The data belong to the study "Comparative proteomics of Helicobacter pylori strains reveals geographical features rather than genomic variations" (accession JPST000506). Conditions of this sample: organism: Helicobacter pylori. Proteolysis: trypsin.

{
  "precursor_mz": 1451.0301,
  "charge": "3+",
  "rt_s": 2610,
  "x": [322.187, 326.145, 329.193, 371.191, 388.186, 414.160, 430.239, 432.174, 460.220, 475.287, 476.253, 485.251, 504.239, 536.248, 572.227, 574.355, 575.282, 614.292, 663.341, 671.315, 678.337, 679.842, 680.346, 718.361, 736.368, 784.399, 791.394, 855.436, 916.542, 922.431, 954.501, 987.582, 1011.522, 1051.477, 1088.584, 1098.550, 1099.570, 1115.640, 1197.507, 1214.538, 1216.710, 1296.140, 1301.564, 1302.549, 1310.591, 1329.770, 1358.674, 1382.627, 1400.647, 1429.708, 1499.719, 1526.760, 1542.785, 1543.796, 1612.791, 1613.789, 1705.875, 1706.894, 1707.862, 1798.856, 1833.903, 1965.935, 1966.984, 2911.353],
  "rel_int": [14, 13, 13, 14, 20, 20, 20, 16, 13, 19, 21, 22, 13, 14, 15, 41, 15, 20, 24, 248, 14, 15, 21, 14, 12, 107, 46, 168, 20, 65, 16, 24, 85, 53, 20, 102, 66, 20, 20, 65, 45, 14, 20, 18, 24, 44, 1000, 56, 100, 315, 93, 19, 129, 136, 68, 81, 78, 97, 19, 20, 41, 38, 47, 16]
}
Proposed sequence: KLEEYGAMEYSVVINASASDSAAMQYLAPYSGVAIGEYFR (0.99)
Elemental formula: C195H292N46O63S2; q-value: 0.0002; Organism: Helicobacter pylori; Residues whose order the peaks leave open: K1-Y5, G6-A7, N15-M24, P29-Y30, F39-R40
Explained peaks: 1358.674 [y12] | 1429.708 [y13] | 671.315 [y5] | 855.436 [y7] | 1543.796 [y14 M+1] | 1542.785 [y14] | 784.399 [y6] | 1098.550 [y10] | 1400.647 [b12] | 1499.719 [b13] | 1011.522 [y9] | 1613.789 [b14 M+1] | 1705.875 [y15] | 1612.791 [b14] | 922.431 [b8] | 1214.538 [b10] | 1382.627 [b12-H2O] | 1051.477 [b9] | 791.394 [b7] | 1833.903 [y16] | 663.341 [b5] | 485.251 [y3] | 680.346 [y12++ M+1] | 476.253 [QYLA internal] | 1301.564 [b11] | 1197.507 [b10-NH3] | 614.292 [y4] | 954.501 [y8] | 679.842 [y12++] | 575.282 [PYSGVA internal] | 371.191 [AIGE internal] | 322.187 [y2]